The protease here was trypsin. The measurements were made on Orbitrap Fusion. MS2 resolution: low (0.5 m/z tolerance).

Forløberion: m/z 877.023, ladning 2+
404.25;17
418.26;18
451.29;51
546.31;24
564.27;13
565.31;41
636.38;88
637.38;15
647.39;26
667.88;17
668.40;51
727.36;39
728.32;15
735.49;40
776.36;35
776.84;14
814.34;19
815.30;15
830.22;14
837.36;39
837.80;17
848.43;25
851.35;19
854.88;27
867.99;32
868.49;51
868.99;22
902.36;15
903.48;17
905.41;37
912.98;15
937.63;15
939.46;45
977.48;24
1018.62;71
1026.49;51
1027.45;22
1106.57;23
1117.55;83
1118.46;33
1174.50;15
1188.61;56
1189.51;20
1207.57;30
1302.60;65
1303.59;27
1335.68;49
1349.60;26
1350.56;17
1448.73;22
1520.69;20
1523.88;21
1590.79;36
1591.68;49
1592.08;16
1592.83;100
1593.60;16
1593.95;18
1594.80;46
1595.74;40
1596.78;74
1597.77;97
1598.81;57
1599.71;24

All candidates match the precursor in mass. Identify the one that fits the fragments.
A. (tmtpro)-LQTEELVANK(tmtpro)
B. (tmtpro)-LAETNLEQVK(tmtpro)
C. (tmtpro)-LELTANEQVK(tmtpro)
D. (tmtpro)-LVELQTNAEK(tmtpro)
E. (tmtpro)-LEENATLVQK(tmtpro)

Best fit: A
Matched b and y ions stand at 19 for A, 5 for B, 5 for C, 5 for D and 6 for E.

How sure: confident, 99%
Annotation:
636.38 → y3
1117.55 → b7
1018.62 → b6
1302.60 → b9
1188.61 → b8
451.29 → y1
668.40 → y9(2+)
1335.68 → y9
565.31 → y2
735.49 → y4
905.41 → b5
776.36 → b4
1118.46 → b7 isotope
867.99 → p-H2O(2+)
1207.57 → y8
1303.59 → b9 isotope
647.39 → b3
848.43 → y5
546.31 → b2
977.48 → y6
1106.57 → y7
1189.51 → b8 isotope
418.26 → b1
637.38 → y3 isotope